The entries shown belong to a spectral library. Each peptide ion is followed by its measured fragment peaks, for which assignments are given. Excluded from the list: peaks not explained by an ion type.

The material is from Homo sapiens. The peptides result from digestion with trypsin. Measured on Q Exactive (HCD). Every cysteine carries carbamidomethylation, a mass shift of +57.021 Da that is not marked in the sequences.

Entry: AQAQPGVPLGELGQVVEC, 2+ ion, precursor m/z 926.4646
[179.048, 69] (y1)
[183.075, 28] (b2-NH3)
[200.102, 100] (b2)
[254.149, 32] (internal-PGV)
[271.140, 49] (b3)
[285.155, 20] (internal-GQV)
[290.080, 95] (y2-H2O)
[308.090, 31] (y2)
[397.207, 48] (internal-PLGE)
[399.198, 28] (b4)
[407.159, 18] (y3)
[510.295, 35] (internal-PLGEL)
[652.342, 75] (b7)
[1200.586, 43] (y11)
[1299.670, 35] (y12)
Probability: 0.99

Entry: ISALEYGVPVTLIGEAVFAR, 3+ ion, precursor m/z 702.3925
[169.132, 10] (internal-VP-CO)
[173.127, 5] (a2)
[175.117, 13] (y1)
[183.112, 6] (b2-H2O)
[185.127, 5] (internal-AL)
[187.070, 5] (internal-GE)
[187.142, 10] (internal-TL-CO)
[197.126, 13] (internal-VP)
[201.121, 12] (b2)
[215.137, 8] (internal-TL)
[243.130, 9] (internal-LE)
[254.147, 15] (b3-H2O)
[258.106, 5] (internal-GEA)
[272.159, 5] (b3)
[280.162, 17] (internal-PVT-H2O)
[298.174, 10] (internal-PVT)
[357.174, 6] (internal-GEAV)
[393.219, 8] (y3)
[411.256, 6] (internal-PVTL)
[492.290, 8] (y4)
[563.328, 18] (y5)
[692.367, 15] (y6)
[749.389, 100] (y7)
[833.434, 15] (b8)
[862.479, 34] (y8)
[975.555, 10] (y9)
[1076.602, 12] (y10)
[1272.723, 9] (y12)
Probability: 0.99